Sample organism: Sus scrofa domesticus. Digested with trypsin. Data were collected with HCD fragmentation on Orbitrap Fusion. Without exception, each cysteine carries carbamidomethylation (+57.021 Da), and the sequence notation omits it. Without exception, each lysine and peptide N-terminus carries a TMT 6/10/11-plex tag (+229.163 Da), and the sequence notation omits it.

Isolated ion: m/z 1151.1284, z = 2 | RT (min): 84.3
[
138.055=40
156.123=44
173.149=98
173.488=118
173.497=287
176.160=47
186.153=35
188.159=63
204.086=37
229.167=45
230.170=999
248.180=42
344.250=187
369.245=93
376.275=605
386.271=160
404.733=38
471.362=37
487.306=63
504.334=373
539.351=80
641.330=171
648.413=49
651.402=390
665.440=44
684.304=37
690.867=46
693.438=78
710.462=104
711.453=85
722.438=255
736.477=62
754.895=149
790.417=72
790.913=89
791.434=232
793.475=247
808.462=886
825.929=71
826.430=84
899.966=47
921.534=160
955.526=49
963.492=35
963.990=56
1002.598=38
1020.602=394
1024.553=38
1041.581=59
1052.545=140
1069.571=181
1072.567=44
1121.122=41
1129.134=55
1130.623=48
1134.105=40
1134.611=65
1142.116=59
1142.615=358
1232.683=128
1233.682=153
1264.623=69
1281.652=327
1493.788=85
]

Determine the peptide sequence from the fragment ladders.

From precursor m/z 1151.1284 and charge 2+, the neutral mass comes to 2300.242 Da.

y series, C-terminal residue first, counted from water plus a proton (19.018):
y1 376.275: +357.257 = K(+229.16)
y2 504.334: +128.059 = Q
y3 651.402: +147.068 = F
y4 722.438: +71.036 = A
y5 793.475: +71.037 = A
y6 921.534: +128.059 = Q
y7 1020.602: +99.068 = V
y9 1232.683: +212.081 = a gap that could be D + P
y11 1493.788: +261.105 = a gap that could be F + N
Delta mass, final y ion to intact peptide (MH+): 807.46 = an unassigned stretch

b ions: N-terminus first, starting mass one proton (1.007):
b1 386.271: +385.264 = R with the terminal +229.16
b 693.438: +307.167 = an unassigned stretch
b 808.462: +115.024 = D
b 955.526: +147.064 = F
b 1069.571: +114.045 = N
b 1281.652: +212.081 = a gap that could be D + P

From these steps alone: R{307.167}DFN{212.081}VQAAFQK.

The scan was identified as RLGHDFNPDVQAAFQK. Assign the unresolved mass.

LGH accounts for the 307.167 gap (calc. 307.164).
PD accounts for the 212.081 gap (calc. 212.080).
Whole peptide: calculated 2300.243 Da, measured 2300.242.

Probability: 99%
Marked peaks:
| m/z | ion |
|---|---|
| 230.170 | cleaved tag |
| 376.275 | y1 |
| 386.271 | b1 |
| 471.362 | a2 |
| 487.306 | y2-17 |
| 504.334 | y2 |
| 539.351 | b3-17 |
| 641.330 | b9(2+) |
| 651.402 | y3 |
| 665.440 | a4 |
| 690.867 | b10(2+) |
| 693.438 | b4 |
| 722.438 | y4 |
| 754.895 | b11(2+) |
| 790.417 | b12(2+) |
| 790.913 | b12(2+)+i |
| 791.434 | b5-17 |
| 793.475 | y5 |
| 808.462 | b5 |
| 825.929 | b13(2+) |
| 826.430 | b13(2+)+i |
| 921.534 | y6 |
| 955.526 | b6 |
| 963.492 | b15(2+) |
| 963.990 | b15(2+)+i |
| 1020.602 | y7 |
| 1041.581 | a7 |
| 1052.545 | b7-17 |
| 1069.571 | b7 |
| 1142.116 | parent-18(2+) |
| 1142.615 | parent-17(2+) |
| 1232.683 | y9 |
| 1233.682 | y9+i |
| 1264.623 | b9-17 |
| 1281.652 | b9 |
| 1493.788 | y11 |